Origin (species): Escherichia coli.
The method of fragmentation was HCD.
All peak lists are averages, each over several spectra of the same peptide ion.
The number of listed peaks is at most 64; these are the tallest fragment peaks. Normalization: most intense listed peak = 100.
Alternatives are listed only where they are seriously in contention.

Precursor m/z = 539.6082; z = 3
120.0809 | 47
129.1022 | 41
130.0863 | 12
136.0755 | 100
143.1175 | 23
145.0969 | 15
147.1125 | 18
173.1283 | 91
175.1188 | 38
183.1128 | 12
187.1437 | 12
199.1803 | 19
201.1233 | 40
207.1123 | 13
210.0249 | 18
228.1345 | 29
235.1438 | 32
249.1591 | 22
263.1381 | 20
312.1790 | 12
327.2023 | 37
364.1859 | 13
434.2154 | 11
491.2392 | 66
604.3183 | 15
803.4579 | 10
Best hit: SIYVAYTGGTIGMQR - good
Mods: none | Theoretical neutral mass: 1615.8028 Da | From protein: L-asparaginase 1 (ansA, P0A962) | Residues: 5-19 | Organism: Escherichia coli
Peak annotations:
y1	175.1188
y3	434.2154
y4	491.2392
y5	604.3183
b2	201.1233
b3	364.1859
b2-H2O	183.1128
a2	173.1283
internal YV-CO	235.1438
internal YV	263.1381
Imm-Y	136.0755